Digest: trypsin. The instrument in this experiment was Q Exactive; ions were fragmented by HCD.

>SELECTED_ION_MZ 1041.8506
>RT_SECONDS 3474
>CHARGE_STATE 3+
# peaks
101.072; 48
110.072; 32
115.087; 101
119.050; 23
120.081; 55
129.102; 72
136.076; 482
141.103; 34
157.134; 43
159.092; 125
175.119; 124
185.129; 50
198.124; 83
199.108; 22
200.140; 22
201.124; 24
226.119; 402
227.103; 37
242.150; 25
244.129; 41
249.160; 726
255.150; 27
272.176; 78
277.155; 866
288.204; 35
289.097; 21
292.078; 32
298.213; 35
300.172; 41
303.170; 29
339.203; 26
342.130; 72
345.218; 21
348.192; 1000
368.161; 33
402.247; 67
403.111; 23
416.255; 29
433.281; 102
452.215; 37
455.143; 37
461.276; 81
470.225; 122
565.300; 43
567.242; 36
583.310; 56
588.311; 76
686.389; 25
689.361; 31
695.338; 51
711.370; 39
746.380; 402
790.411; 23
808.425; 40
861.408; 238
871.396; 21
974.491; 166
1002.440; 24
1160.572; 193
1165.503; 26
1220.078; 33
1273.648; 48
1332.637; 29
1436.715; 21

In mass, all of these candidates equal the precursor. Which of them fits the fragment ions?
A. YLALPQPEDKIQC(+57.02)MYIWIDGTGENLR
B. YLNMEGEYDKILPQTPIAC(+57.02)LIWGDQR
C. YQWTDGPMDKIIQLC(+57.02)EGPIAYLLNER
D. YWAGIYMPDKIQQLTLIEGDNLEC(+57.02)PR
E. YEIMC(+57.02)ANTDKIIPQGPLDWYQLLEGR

A fits best. b and y ions matched in the spectrum: 15 for A, 2 for B, 1 for C, 2 for D and 1 for E.

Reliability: confident, 99%
Peak identities: Q immonium at 101.072 | Y immonium at 136.076 | internal-LA-CO at 157.134 | W immonium at 159.092 | y1 at 175.119 | internal-LA at 185.129 | internal-PQ-CO at 198.124 | internal-PE-CO at 199.108 | internal-PQ at 226.119 | internal-PE at 227.103 | internal-IQ at 242.150 | internal-DK at 244.129 | a2 at 249.160 | internal-IW-CO at 272.176 | b2 at 277.155 | y2 at 288.204 | internal-QC(+57.02) at 289.097 | internal-C(+57.02)M at 292.078 | internal-LAL at 298.213 | internal-IW at 300.172 | internal-LPQ at 339.203 | internal-PED at 342.130 | b3 at 348.192 | y3 at 402.247 | a4 at 433.281 | internal-PQPE at 452.215 | internal-C(+57.02)MY at 455.143 | b4 at 461.276 | internal-PEDK at 470.225 | internal-PQPED at 567.242 | internal-PEDKI at 583.310 | y5 at 588.311 | b6 at 686.389 | y6 at 689.361 | internal-PQPEDK at 695.338 | internal-PEDKIQ at 711.370 | y7 at 746.380 | y8 at 861.408 | y9 at 974.491 | y10 at 1160.572 | y11 at 1273.648 | y12 at 1436.715